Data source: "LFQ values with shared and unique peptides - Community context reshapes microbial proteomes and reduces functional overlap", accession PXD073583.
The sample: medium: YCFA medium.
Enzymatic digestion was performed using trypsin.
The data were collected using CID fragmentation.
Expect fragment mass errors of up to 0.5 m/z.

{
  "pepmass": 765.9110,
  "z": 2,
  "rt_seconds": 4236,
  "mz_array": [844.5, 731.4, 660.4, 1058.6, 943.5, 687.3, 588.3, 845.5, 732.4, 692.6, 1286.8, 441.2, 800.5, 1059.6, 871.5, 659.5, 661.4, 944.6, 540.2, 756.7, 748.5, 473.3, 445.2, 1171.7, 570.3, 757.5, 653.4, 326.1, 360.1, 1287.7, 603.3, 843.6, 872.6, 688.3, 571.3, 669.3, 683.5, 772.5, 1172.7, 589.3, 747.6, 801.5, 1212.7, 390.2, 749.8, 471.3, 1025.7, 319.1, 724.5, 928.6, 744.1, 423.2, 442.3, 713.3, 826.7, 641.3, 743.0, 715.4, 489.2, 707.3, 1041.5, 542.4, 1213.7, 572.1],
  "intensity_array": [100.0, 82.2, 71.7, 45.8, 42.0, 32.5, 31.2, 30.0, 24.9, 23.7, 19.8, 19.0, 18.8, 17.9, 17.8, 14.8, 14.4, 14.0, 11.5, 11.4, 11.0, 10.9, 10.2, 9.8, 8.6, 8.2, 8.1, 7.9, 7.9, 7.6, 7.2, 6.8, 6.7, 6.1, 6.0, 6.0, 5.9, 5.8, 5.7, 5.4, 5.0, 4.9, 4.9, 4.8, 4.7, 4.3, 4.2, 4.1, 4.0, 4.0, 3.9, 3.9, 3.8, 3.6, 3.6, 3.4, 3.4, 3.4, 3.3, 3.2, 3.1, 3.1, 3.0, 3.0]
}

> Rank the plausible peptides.
FPDLDVIAGNVATAK (confidence 0.99)

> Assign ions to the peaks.
319.1,y3
360.1,b3
390.2,y4
445.2,a4
471.3,y5-H2O
473.3,b4
570.3,b5-H2O
588.3,b5
589.3,b5 isotope
603.3,y6
659.5,a6
660.4,y7
661.4,y7 isotope
669.3,b6-H2O
687.3,b6
688.3,b6 isotope
692.6,y14++
731.4,y8
732.4,y8 isotope
756.7,p-H2O++
772.5,a7
800.5,b7
801.5,b7 isotope
843.6,a8
844.5,y9
845.5,y9 isotope
871.5,b8
872.6,b8 isotope
928.6,b9
943.5,y10
944.6,y10 isotope
1041.5,y11-NH3
1058.6,y11
1059.6,y11 isotope
1171.7,y12
1172.7,y12 isotope
1212.7,b12
1213.7,b12 isotope
1286.8,y13
1287.7,y13 isotope